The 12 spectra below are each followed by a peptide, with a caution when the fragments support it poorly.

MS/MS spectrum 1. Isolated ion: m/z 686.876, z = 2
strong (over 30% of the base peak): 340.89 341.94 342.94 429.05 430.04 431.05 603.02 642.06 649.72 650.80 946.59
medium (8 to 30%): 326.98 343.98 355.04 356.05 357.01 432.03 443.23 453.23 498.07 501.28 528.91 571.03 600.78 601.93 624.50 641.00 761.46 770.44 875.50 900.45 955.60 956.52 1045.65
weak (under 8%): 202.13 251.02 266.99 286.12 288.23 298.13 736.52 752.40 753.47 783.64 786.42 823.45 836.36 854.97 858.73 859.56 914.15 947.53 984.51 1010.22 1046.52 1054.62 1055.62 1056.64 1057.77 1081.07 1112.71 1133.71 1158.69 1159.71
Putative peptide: TIIVANSAGQVN[Deamidated]GK
Conf.: leaning
Could also be: TIIVANSAGQ[Deamidated]VNGK, doubtful
Fragment matches (top candidate): 761.46 (y8), 875.50 (y9), 946.59 (y10), 1045.65 (y11), 1158.69 (y12), 770.44 (b8), 955.60 (b10), 1054.62 (b11), 571.03 (y12-H2O²⁺), 752.40 (b8-H2O), 753.47 (b8-NH3), 947.53 (y10 iso1), 1046.52 (y11 iso1), 1159.71 (y12 iso1)

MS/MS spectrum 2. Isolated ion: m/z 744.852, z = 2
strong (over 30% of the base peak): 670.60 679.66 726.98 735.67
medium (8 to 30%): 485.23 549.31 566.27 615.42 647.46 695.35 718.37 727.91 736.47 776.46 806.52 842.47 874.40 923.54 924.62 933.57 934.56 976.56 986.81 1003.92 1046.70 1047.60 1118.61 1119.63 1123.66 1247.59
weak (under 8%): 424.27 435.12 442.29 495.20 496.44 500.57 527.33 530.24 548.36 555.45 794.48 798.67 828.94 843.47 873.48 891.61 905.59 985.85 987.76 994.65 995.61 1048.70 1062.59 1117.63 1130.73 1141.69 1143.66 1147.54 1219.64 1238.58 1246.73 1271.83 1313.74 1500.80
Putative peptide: unknown

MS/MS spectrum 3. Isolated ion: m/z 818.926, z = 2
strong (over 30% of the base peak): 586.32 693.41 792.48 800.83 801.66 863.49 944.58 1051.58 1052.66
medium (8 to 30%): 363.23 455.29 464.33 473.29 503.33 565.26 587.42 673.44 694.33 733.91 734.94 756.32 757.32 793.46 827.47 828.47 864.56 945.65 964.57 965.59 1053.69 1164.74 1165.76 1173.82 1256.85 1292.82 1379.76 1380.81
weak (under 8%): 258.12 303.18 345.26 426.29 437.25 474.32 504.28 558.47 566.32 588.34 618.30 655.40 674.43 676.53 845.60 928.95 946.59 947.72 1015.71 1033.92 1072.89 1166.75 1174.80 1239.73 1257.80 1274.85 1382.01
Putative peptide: [Carbamidomethyl]-ISSQISTAVQTTSEK
Conf.: fairly confident
Modifications: carbamidomethylation on the N-terminus | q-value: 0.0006
Fragment matches: 363.23 (y3), 464.33 (y4), 565.26 (y5), 693.41 (y6), 792.48 (y7), 863.49 (y8), 964.57 (y9), 1051.58 (y10), 1164.74 (y11), 1292.82 (y12), 1379.76 (y13), 733.91 (y14²⁺), 473.29 (b4), 586.32 (b5), 673.44 (b6), 944.58 (b9), 455.29 (b4-H2O), 655.40 (b6-H2O), 827.47 (b8-H2O), 558.47 (a5), 474.32 (b4 iso1), 566.32 (y5 iso1), 587.42 (b5 iso1), 674.43 (b6 iso1), 694.33 (y6 iso1), 793.46 (y7 iso1), 864.56 (y8 iso1), 945.65 (b9 iso1), 965.59 (y9 iso1), 1052.66 (y10 iso1), 1165.76 (y11 iso1)

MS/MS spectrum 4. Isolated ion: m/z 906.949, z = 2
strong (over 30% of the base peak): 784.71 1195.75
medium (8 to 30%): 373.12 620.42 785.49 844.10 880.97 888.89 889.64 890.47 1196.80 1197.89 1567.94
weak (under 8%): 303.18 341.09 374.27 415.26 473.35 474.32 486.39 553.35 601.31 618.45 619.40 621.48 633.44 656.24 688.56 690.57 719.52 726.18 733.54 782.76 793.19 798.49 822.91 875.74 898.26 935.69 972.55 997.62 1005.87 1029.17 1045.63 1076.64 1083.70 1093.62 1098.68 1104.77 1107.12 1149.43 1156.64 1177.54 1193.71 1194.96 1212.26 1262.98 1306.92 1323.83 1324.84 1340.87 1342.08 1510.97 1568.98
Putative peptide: [Carbamidomethyl]-STPFQPYSEVFGLQR
Conf.: leaning
Fragment matches: 303.18 (y2), 620.42 (y5), 719.52 (y6), 935.69 (y8), 1098.68 (y9), 1195.75 (y10), 1323.83 (y11), 1567.94 (y13), 784.71 (y13²⁺), 618.45 (b5), 1193.71 (b10), 1340.87 (b11), 1510.97 (b13), 601.31 (b5-NH3), 1076.64 (b9-H2O), 898.26 (precursor-H2O²⁺), 621.48 (y5 iso1), 1196.80 (y10 iso1), 1324.84 (y11 iso1), 1568.98 (y13 iso1)

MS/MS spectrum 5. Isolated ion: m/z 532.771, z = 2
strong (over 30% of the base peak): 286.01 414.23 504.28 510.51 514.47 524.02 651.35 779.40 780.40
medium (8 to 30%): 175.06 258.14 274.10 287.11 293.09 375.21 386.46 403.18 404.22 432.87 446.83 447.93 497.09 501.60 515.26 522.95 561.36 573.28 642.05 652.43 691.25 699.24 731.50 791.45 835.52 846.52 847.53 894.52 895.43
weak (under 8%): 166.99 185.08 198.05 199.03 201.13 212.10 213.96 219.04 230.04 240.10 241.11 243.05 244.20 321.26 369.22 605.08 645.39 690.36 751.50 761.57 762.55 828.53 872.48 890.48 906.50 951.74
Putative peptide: [Carbamidomethyl]-LDQFETVR
Conf.: leaning
Fragment matches: 175.06 (y1), 274.10 (y2), 375.21 (y3), 504.28 (y4), 651.35 (y5), 779.40 (y6), 894.52 (y7), 447.93 (y7²⁺), 286.01 (b2), 414.23 (b3), 561.36 (b4), 690.36 (b5), 791.45 (b6), 890.48 (b7), 872.48 (b7-H2O), 258.14 (a2), 524.02 (precursor-H2O²⁺), 652.43 (y5 iso1), 780.40 (y6 iso1), 895.43 (y7 iso1)

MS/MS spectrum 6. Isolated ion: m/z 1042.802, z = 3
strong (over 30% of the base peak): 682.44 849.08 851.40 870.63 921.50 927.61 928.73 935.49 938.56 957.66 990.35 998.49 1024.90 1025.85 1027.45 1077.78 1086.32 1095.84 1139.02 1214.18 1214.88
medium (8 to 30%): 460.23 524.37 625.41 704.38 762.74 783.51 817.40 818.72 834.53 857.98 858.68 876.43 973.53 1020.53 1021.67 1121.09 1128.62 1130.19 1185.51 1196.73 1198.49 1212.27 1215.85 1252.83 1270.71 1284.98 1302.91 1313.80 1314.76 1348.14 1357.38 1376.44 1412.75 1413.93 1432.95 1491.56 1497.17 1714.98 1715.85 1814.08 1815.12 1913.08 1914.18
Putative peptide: [Carbamidomethyl]-TSLTEDFSPESSYNVVVSAEGSTGTDDFK
Conf.: doubtful
Fragment matches: 524.37 (y4), 625.41 (y5), 682.44 (y6), 783.51 (y7), 870.63 (y8), 927.61 (y9), 1214.88 (y12), 1313.80 (y13), 1412.75 (y14), 1212.27 (y23²⁺), 460.23 (b4), 704.38 (b6), 851.40 (b7), 1714.98 (b15), 857.98 (b15²⁺), 1814.08 (b16), 1913.08 (b17), 1196.73 (y12-H2O), 849.08 (b15-H2O²⁺), 1027.45 (b19-H2O²⁺), 1214.18 (b23-H2O²⁺), 938.56 (b8 or y18²⁺), 928.73 (y9 iso1), 1215.85 (y12 iso1), 1314.76 (y13 iso1), 1413.93 (y14 iso1), 1715.85 (b15 iso1), 1815.12 (b16 iso1), 1914.18 (b17 iso1)

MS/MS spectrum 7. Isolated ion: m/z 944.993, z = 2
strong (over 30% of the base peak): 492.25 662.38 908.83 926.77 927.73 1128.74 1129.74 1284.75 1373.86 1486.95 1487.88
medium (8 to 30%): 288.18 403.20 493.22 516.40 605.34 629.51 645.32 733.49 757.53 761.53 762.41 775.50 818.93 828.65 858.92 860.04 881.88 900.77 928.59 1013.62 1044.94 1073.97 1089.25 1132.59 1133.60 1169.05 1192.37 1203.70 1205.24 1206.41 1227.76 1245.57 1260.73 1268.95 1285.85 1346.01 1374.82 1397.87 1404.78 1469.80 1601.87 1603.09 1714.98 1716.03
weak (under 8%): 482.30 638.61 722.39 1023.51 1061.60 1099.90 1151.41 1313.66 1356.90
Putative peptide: [Carbamidomethyl]-AYEALGVDANAQLLDIR
Conf.: leaning
Fragment matches: 288.18 (y2), 516.40 (y4), 629.51 (y5), 757.53 (y6), 828.65 (y7), 1013.62 (y9), 1128.74 (y10), 1227.76 (y11), 1284.75 (y12), 1397.87 (y13), 492.25 (b4), 605.34 (b5), 662.38 (b6), 761.53 (b7), 1061.60 (b10), 1132.59 (b11), 1260.73 (b12), 1373.86 (b13), 1486.95 (b14), 1601.87 (b15), 1714.98 (b16), 1356.90 (b13-NH3), 1469.80 (b14-NH3), 733.49 (a7), 403.20 (b3-H2O or y3), 762.41 (b7 iso1), 1129.74 (y10 iso1), 1133.60 (b11 iso1), 1285.85 (y12 iso1), 1374.82 (b13 iso1), 1487.88 (b14 iso1), 1716.03 (b16 iso1)

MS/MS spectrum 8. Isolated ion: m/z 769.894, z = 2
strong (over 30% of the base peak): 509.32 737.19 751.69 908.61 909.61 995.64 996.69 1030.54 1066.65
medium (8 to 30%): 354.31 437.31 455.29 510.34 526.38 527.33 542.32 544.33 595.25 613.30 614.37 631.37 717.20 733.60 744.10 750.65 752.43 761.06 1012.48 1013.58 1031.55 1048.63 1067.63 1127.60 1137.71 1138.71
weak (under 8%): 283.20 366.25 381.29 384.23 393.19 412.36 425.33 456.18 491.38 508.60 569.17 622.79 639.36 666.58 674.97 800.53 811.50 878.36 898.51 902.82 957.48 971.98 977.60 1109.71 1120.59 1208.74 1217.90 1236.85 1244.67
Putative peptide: ATSAAAASPSSQPPPAK
Conf.: confident
Modifications: none | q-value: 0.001 | Peptide ends: one end was not made by the enzyme
Fragment matches: 412.36 (y4), 509.32 (y5), 811.50 (y8), 908.61 (y9), 995.64 (y10), 1066.65 (y11), 1137.71 (y12), 1208.74 (y13), 544.33 (b7), 631.37 (b8), 1030.54 (b12), 1127.60 (b13), 491.38 (y5-H2O), 977.60 (y10-H2O), 1048.63 (y11-H2O), 1120.59 (y12-NH3), 384.23 (b5-H2O), 455.29 (b6-H2O), 526.38 (b7-H2O), 613.30 (b8-H2O), 1012.48 (b12-H2O), 1109.71 (b13-H2O), 761.06 (precursor-H2O²⁺), 456.18 (b6-H2O iso1), 510.34 (y5 iso1), 614.37 (b8-H2O iso1), 909.61 (y9 iso1), 996.69 (y10 iso1), 1013.58 (b12-H2O iso1), 1031.55 (b12 iso1), 1067.63 (y11 iso1), 1138.71 (y12 iso1)

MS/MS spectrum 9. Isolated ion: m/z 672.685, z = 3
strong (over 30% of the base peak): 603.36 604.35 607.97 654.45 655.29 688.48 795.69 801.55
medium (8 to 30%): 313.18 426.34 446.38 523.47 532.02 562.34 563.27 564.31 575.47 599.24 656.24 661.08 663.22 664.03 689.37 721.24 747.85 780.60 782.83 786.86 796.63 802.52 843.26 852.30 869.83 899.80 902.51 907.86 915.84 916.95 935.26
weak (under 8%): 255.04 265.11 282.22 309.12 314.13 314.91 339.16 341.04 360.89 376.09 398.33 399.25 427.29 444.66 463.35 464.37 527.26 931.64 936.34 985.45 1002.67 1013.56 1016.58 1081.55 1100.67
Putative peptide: ALQLPDYPDANELESVLK selected as M+1
Conf.: confident
Modifications: none | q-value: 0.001
Fragment matches: 446.38 (y4), 575.47 (y5), 688.48 (y6), 931.64 (y8), 1002.67 (y9), 607.97 (y11²⁺), 795.69 (y14²⁺), 852.30 (y15²⁺), 313.18 (b3), 426.34 (b4), 523.47 (b5), 801.55 (b7), 1013.56 (b9), 721.24 (b13²⁺), 935.26 (b17²⁺), 1100.67 (y10-NH3), 398.33 (a4), 427.29 (b4 iso1), 802.52 (b7 iso1)

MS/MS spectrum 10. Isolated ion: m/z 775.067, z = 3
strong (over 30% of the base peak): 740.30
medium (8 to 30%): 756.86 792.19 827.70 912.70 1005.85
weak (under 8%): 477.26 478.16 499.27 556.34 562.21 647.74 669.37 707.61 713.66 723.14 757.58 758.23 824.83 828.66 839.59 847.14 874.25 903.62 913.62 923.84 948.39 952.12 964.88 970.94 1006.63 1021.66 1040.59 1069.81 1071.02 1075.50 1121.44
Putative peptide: ALQDAGLAVEN[Deamidated]VHTVEVVGSASR
Conf.: fairly confident
Modifications: deamidation on N11 | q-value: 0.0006
Fragment matches: 477.26 (y5), 903.62 (y9), 792.19 (y15²⁺), 827.70 (y16²⁺), 912.70 (y18²⁺), 948.39 (y19²⁺), 1005.85 (y20²⁺), 669.37 (b7), 740.30 (b8), 478.16 (y5 iso1)

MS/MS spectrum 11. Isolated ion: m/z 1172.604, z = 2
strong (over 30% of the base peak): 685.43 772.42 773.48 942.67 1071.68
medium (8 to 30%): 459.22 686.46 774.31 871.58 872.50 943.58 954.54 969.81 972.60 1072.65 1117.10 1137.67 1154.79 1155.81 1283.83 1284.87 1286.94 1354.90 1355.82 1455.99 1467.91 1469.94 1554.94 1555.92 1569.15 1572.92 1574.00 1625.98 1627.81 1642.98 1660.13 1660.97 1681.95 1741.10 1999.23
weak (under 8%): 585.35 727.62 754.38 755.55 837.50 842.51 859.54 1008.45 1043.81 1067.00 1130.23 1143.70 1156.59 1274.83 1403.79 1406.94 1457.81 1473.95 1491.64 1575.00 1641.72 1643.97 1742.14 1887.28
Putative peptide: VDLFEN[Deamidated]GTIAIVEAVSPELGNR
Conf.: fairly confident
Modifications: deamidation on N6 | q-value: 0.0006
Fragment matches: 685.43 (y6), 772.42 (y7), 871.58 (y8), 942.67 (y9), 1071.68 (y10), 1283.83 (y12), 1354.90 (y13), 1467.91 (y14), 1569.15 (y15), 1625.98 (y16), 1741.10 (y17), 1473.95 (b14), 1572.92 (b15), 1999.23 (b19), 754.38 (y7-H2O), 859.54 (b8-H2O), 972.60 (b9-H2O), 1043.81 (b10-H2O), 1455.99 (b14-H2O), 1554.94 (b15-H2O), 1642.98 (b16-NH3), 686.46 (y6 iso1), 773.48 (y7 iso1), 872.50 (y8 iso1), 943.58 (y9 iso1), 1072.65 (y10 iso1), 1284.87 (y12 iso1), 1574.00 (b15 iso1), 1643.97 (b16-NH3 iso1), 1742.14 (y17 iso1)

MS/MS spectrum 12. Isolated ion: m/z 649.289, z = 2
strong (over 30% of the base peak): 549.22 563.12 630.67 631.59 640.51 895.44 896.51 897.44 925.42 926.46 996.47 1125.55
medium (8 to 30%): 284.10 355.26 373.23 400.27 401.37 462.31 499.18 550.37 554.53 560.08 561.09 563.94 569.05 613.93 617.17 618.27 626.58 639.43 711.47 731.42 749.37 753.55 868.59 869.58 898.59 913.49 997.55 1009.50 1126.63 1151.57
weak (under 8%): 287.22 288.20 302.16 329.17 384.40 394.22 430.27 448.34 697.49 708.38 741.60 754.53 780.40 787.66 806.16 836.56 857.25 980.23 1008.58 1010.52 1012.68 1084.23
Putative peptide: ATEAGS[Formyl]GFSWEK
Conf.: fairly confident
Modifications: formylation on S6 | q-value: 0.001
Fragment matches: 462.31 (y3), 549.22 (y4), 925.42 (y8), 996.47 (y9), 1125.55 (y10), 563.12 (y10²⁺), 613.93 (y11²⁺), 302.16 (b3), 373.23 (b4), 430.27 (b5), 749.37 (b8), 836.56 (b9), 1151.57 (b11), 284.10 (b3-H2O), 355.26 (b4-H2O), 640.51 (precursor-H2O²⁺), 550.37 (y4 iso1), 926.46 (y8 iso1), 997.55 (y9 iso1), 1126.63 (y10 iso1)

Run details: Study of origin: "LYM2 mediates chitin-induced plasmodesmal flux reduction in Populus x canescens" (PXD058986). The origin of the sample is Populus tremula x Populus alba. Digested with trypsin. MS used: LTQ Orbitrap Velos. Fragment m/z values are accurate only to about 0.5.